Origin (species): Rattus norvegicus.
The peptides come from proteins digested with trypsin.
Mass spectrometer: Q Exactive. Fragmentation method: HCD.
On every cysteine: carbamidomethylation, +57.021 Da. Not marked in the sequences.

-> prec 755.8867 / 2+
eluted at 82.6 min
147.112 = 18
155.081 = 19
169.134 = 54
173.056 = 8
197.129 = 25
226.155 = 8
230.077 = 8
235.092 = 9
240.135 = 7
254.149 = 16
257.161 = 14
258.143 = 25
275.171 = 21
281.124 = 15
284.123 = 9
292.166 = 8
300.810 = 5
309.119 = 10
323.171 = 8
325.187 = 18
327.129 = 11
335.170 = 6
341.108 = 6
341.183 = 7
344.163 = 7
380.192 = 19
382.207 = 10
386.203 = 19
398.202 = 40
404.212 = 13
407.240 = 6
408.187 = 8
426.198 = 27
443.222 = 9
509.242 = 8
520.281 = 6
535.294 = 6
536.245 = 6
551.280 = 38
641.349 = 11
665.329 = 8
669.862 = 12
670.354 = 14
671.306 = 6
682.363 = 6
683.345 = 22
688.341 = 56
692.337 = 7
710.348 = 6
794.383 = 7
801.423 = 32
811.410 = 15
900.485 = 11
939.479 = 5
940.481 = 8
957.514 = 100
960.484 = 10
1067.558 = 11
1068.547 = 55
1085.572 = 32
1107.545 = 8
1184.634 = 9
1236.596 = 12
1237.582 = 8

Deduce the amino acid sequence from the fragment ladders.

Converting the precursor at m/z 755.8867 (2+) to neutral mass gives 1509.759 Da.

y ions, from the C-terminus, starting at water plus a proton (19.018):
y1 147.112: +128.094 = K
y2 275.171: +128.059 = Q
y3 404.212: +129.041 = E
y4 551.280: +147.068 = F
y5 688.341: +137.061 = H
y6 801.423: +113.082 = L/I
y7 900.485: +99.062 = V
y8 957.514: +57.029 = G
y9 1085.572: +128.058 = Q
y10 1184.634: +99.062 = V
Remaining mass between the last y ion and MH+: 326.13 = perhaps Y + Y

b-ion ladder, read starting at the N-terminus, from a single proton (1.007):
b2 173.056: +172.049 = a gap that could be D + G
b3 230.077: +57.021 = G
b4 327.129: +97.052 = P
b5 426.198: +99.069 = V
b? 710.348: +284.150 = a gap that could be Q + R
b? 960.484: +250.136 = a gap that could be H + L/I
b? 1107.545: +147.061 = F
b? 1236.596: +129.051 = E
MH+ minus water minus the last b ion: 256.16 = a gap that could be K + Q

These singly charged ions give only part of the sequence: [gap 172.049]GPVQGVLHFEQK. L is written for L/I.

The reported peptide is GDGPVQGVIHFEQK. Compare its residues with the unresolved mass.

172.049: GD, 172.048 by calculation
The whole peptide comes to 1509.758 Da, against 1509.759 measured.

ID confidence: secure
Peak identities:
147.112,y(1)
155.081,GP internal
169.134,PV-CO internal
173.056,b(2)
197.129,PV internal
230.077,b(3)
254.149,GPV internal
257.161,y(2)-H2O
258.143,y(2)-NH3
275.171,y(2)
309.119,b(4)-H2O
325.187,PVQ internal
327.129,b(4)
382.207,GPVQ internal
386.203,y(3)-H2O
398.202,a(5)
404.212,y(3)
407.240,GVIH internal
408.187,b(5)-H2O
426.198,b(5)
536.245,b(6)-H2O
551.280,y(4)
641.349,y(11)++
669.862,y(12)++
671.306,y(5)-NH3
688.341,y(5)
692.337,b(8)-H2O
710.348,b(8)
801.423,y(6)
900.485,y(7)
940.481,y(8)-NH3
957.514,y(8)
960.484,b(10)
1067.558,y(9)-H2O
1068.547,y(9)-NH3
1085.572,y(9)
1107.545,b(11)
1184.634,y(10)
1236.596,b(12)